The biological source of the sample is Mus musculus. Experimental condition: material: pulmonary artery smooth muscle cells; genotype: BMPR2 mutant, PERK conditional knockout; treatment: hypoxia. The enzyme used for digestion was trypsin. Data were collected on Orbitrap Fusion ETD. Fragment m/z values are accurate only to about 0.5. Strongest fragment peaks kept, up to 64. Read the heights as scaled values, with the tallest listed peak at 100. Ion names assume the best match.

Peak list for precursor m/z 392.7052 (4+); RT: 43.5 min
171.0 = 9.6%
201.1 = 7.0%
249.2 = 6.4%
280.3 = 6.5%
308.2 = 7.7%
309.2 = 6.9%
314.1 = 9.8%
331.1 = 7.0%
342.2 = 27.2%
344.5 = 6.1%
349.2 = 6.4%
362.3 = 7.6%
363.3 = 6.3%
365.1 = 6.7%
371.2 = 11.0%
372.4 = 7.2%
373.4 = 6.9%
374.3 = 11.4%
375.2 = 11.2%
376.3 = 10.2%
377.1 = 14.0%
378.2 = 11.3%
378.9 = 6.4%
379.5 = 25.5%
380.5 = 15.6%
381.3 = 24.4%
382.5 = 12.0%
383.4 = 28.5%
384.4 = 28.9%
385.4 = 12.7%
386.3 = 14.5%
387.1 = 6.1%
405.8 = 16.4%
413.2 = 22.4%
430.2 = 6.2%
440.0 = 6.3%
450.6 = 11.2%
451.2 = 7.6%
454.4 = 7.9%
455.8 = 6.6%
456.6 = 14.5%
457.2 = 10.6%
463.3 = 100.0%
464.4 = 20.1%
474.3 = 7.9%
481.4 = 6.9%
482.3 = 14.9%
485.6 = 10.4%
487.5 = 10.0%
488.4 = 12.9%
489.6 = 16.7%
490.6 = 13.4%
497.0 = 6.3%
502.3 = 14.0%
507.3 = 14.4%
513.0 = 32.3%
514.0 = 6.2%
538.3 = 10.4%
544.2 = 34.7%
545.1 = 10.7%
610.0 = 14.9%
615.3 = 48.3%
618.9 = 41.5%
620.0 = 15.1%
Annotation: 381.3 y3, 544.2 y4, 615.3 y5, 513.0 b14^2+, 545.1 y4 isotope
Top hit: AAAGGGAAAAAGRAYSFK, probable
Chemical formula: C68H106N22O21 | Calculated mass: 1566.7903 Da | Precursor mass error: +0.9 ppm | Share of listed intensity explained: 16% | Cleavages seen: 3 of 17 | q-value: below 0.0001 | Source protein: Ras-related protein Rab-21 (Rab21, P35282) | Location: 2-19 | Precursor neutral mass: 1566.792 Da